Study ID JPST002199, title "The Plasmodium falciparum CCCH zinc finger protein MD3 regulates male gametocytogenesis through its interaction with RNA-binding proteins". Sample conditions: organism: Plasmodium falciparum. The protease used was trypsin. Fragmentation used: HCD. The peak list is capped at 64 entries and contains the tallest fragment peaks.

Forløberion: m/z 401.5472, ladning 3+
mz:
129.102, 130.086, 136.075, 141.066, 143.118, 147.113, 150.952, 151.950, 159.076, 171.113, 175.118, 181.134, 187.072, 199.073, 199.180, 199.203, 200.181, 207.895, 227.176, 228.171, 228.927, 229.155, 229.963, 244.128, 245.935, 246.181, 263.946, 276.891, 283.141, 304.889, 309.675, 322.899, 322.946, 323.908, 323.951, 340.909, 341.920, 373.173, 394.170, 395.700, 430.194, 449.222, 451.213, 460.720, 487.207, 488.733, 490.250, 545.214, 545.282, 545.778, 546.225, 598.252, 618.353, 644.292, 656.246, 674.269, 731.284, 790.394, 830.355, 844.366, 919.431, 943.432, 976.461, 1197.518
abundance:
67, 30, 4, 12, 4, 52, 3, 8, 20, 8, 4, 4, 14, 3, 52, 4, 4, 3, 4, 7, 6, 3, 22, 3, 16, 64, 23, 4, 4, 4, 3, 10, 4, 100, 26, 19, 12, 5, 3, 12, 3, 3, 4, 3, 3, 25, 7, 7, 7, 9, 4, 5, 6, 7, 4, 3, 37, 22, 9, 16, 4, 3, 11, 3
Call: LLGEGDKEDVK
Estimated confidence: 0.99
Elemental formula: C51H87N13O20
Monoisotopic mass: 1201.6190 Da
Mass error: +0.6 ppm
Share of listed intensity explained: 46%
Backbone bonds with an ion: 8 of 10
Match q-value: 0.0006
Explained peaks: 129.102: y1-H2O | 130.086: y1-NH3 | 147.113: y1 | 199.180: a2 | 200.181: a2 13C | 227.176: b2 | 228.171: y2-H2O | 229.155: y2-NH3 | 246.181: y2 | 309.675: y5++ | 373.173: int(DKE) | 395.700: y7++ | 430.194: int(EGDK) | 451.213: y8-H2O++ | 488.733: y9++ | 490.250: y4 | 545.282: y10++ | 618.353: y5 | 790.394: y7 | 919.431: y8 | 976.461: y9